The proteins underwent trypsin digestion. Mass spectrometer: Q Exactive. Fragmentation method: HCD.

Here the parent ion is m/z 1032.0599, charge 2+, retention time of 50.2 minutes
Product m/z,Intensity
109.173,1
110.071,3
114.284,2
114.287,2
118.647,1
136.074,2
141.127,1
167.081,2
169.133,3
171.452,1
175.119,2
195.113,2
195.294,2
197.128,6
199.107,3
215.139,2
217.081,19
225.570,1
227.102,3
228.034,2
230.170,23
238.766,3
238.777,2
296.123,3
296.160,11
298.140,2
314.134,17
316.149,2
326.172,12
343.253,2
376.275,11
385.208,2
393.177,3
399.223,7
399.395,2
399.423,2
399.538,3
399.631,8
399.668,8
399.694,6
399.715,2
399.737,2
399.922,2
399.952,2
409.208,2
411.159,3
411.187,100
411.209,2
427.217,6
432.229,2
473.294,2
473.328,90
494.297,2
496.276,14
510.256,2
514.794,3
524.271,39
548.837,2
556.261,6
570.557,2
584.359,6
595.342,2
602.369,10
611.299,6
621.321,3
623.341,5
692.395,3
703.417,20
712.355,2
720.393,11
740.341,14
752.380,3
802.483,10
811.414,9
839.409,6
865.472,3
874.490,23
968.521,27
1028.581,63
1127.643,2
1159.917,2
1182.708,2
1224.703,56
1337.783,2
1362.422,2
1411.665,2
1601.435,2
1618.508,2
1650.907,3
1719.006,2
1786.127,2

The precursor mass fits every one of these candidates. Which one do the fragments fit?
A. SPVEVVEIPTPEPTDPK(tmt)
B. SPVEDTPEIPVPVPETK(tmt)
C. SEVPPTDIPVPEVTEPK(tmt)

C, i.e. SEVPPTDIPVPEVTEPK(tmt). Tally of matched b and y ions: 3 for A, 5 for B and 16 for C.

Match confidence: 0.99
What each peak is: y1 376.275, y2 473.328, y3 602.369, y4 703.417, y5 802.483, y7 1028.581, y8 1127.643, y9 1224.703, y10 1337.783, y13 1650.907, y14^2 874.490, b2 217.081, b3 316.149, b5 510.256, b6 611.299, b8 839.409, y3-H2O 584.359, y14-H2O^2 865.472, b3-H2O 298.140, a8 811.414, int(VP-CO) 169.133, int(PP) 195.113, int(VP) 197.128, int(PT) 199.107, int(PE) 227.102, int(PTD-H2O) 296.123, int(PPT) 296.160, int(PTD) 314.134, int(EVP) 326.172, int(PPTD) 411.187, int(PTDI) 427.217, int(PPTDI) 524.271, int(PEVTE) 556.261, int(PPTDIP) 621.321, int(PTDIPV) 623.341, intact tag 230.170